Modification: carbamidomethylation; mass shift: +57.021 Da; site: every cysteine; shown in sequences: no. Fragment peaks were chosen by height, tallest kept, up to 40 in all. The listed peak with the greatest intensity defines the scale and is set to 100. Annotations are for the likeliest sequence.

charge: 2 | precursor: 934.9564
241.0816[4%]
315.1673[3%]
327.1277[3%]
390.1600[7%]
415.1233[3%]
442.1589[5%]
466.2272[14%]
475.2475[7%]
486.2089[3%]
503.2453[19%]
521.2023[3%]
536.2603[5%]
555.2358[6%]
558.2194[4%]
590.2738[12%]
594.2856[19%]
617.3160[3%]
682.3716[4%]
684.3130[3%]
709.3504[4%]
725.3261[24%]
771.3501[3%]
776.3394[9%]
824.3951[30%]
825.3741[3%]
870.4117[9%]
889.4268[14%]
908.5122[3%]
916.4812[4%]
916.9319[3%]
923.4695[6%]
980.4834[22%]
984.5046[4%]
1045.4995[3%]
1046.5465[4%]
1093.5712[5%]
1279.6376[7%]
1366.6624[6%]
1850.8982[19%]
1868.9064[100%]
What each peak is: 466.23 is y4, 594.29 is y6, 725.33 is y7, 824.40 is y8, 923.47 is y9, 980.48 is y10, 1093.57 is y11, 1279.64 is y13, 1366.66 is y14, 390.16 is b4, 503.25 is b5, 590.27 is b6, 776.34 is b8, 889.43 is b9, 475.25 is a5, 1868.91 is precursor, 315.17 is internal SNL
Best match: TSSNLSGELGVVMGADFGK [99%]
Protein match: Autotransporter protein (CCNA_00290, A0A0H3C5K7); Species: Caulobacter vibrioides; Precursor neutral mass: 1867.898 Da; Order not fixed by the main ion series: T1-N4, G7-E8, G14-A15, D16-K19

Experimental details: The sample comes from Caulobacter vibrioides NA1000. Conditions of this sample: strain: NA1000; medium: PYE. Peptides were generated by digestion with trypsin. What were the spectra measured on? timsTOF Pro.